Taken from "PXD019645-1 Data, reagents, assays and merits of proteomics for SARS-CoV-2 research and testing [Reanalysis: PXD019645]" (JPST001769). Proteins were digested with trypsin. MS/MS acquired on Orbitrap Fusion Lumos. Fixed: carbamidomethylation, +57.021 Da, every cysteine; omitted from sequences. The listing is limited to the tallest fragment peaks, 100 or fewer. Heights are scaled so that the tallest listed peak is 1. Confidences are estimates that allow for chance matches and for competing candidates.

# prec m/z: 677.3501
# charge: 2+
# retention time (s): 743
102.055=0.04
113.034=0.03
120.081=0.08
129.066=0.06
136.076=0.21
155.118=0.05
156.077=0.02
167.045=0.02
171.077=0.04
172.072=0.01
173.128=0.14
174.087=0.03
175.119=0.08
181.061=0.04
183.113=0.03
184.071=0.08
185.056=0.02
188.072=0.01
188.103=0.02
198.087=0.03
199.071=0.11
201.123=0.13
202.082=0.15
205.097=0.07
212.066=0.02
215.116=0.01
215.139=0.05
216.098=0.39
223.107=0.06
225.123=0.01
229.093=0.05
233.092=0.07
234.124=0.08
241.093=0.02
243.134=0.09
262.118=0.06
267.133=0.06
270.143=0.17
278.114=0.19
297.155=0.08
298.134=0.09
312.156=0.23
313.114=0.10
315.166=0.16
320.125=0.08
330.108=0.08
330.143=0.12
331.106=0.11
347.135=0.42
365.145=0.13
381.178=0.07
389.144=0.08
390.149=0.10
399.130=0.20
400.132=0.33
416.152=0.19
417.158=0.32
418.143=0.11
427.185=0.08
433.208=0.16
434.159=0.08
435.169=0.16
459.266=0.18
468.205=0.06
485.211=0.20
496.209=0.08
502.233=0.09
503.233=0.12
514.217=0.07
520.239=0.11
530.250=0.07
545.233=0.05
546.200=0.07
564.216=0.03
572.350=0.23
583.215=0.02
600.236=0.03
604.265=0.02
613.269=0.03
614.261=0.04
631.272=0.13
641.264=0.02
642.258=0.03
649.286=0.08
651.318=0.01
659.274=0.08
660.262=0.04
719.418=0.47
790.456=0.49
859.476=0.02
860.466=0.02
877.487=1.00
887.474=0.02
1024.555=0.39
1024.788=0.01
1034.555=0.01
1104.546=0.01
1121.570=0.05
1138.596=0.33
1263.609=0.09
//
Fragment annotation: 175.12 (y_1 +R), 459.27 (y_4 +ANV), 572.35 (y_5 +L), 719.42 (y_6 +F), 790.46 (y_7 +A), 877.49 (y_8 +S), 1024.56 (y_9 +F), 1138.60 (y_10 +N), 216.10 (b_2 +TN), 330.14 (b_3 +N), 859.48 (y_8-H2O), 860.47 (y_8-NH3), 1121.57 (y_10-NH3), 198.09 (b_2-H2O), 199.07 (b_2-NH3), 313.11 (b_3-NH3), 188.10 (a_2), 120.08 (imm(F))
Likeliest peptide: TNNFSAFLANVR
Estimated confidence: almost certain
Next best: -
Mass error: +1.4 ppm | Matched intensity: 37% | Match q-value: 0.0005